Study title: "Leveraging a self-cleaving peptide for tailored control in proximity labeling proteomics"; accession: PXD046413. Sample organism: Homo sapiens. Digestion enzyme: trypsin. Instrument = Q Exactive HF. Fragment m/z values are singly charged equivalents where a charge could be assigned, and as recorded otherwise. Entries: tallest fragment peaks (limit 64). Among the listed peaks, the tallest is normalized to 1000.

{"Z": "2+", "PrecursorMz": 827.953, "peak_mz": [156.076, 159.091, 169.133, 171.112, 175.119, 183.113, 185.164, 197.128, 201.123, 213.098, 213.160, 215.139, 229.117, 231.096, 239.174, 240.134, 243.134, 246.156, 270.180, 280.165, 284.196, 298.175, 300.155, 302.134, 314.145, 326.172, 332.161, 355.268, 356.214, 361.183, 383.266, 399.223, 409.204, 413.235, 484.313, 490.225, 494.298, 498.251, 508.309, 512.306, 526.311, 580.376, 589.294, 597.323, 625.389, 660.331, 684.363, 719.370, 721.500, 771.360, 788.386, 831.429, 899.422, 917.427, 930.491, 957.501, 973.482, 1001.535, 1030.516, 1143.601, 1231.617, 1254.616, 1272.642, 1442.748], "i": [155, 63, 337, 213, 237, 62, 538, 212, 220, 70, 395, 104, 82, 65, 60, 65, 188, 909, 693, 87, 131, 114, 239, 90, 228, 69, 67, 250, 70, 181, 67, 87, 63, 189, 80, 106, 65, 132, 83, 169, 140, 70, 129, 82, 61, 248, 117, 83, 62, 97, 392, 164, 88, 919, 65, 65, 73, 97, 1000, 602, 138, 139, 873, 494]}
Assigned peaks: 175.119 = y1, 246.156 = y2, 361.183 = y3, 490.225 = y4, 589.294 = y5, 660.331 = y6, 788.386 = y7, 917.427 = y8, 1030.516 = y9, 1143.601 = y10, 1272.642 = y11, 1442.748 = y13, 213.160 = b2, 270.180 = b3, 383.266 = b4, 512.306 = b5, 625.389 = b6, 771.360 = y7-NH3, 899.422 = y8-H2O, 684.363 = y12-H2O^2, 494.298 = b5-H2O, 185.164 = a2, 355.268 = a4, 484.313 = a5, 171.112 = int. LG, 201.123 = int. VE-CO, 215.139 = int. IE-CO, 229.117 = int. VE, 243.134 = int. IE, 284.196 = int. LGI, 300.155 = int. GIE
Potential peptides:
#1 VLGIELLEQAVEDAR (firm)
Modifications: none | Elemental formula: C72H123N19O25 | Calculated monoisotopic mass: 1653.8938 Da | Explained intensity: 74% | Bonds covered: 13 of 14 | Source protein: tRNA (uracil-5-)-methyltransferase homolog B (TRMT2B, Q96GJ1) | Protein's organism: Homo sapiens | Measured neutral mass: 1653.891 Da | Order taken from the database: V1-L2